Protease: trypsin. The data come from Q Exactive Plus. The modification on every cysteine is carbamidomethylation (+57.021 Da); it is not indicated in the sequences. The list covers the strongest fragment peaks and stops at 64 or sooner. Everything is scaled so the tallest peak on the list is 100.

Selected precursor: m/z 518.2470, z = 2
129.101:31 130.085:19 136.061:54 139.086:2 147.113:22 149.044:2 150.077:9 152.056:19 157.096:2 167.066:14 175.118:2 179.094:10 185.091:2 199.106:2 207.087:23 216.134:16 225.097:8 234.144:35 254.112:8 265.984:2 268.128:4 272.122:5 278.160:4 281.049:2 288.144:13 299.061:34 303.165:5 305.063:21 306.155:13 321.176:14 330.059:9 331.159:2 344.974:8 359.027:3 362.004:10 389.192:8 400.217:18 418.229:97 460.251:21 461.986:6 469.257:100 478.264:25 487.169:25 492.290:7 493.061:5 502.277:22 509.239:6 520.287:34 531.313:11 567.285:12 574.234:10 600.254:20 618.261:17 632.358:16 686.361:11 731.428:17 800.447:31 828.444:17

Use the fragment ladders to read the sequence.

In neutral form, the 2+ precursor at m/z 518.2470 has a mass of 1034.479 Da.

Stepping through the y ions from the C-terminus, beginning from water plus a proton (19.018):
y1 147.113: +128.095 = K
y2 234.144: +87.031 = S
y3 321.176: +87.032 = S
y4 418.229: +97.053 = P
y5 531.313: +113.084 = L/I
y6 632.358: +101.045 = T
y7 731.428: +99.070 = V
Subtract the last y ion from the whole peptide (MH+): 304.06 = an unassigned stretch

b-ion series, N-terminus onward, starting at 1.007 (a proton):
b ion 305.063: +304.056 = an unassigned stretch
b ion 618.261: +313.198 = an unassigned stretch

Together the steps give (304.056 Da)VTLPSSK, with each open stretch written as its mass. L is written for L/I.

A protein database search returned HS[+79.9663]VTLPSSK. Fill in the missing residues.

304.056 = HS[+79.9663] (calculated 304.057)
Peptide mass: 1034.480 Da (calculated).

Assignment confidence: secure
Peak assignments:
147.11  y1
234.14  y2
321.18  y3
418.23  y4
531.31  y5
632.36  y6
731.43  y7
305.06  b2
618.26  b5
129.10  y1-H2O
130.09  y1-NH3
216.13  y2-H2O
303.17  y3-H2O
400.22  y4-H2O
800.45  y8-H3PO4
207.09  b2-H3PO4
306.16  b3-H3PO4
487.17  b4-H2O
520.29  b5-H3PO4
600.25  b5-H2O
469.26  p-H3PO4++
509.24  p-H2O++
157.10  int PS-CO
185.09  int PS
254.11  int PSS-H2O
272.12  int PSS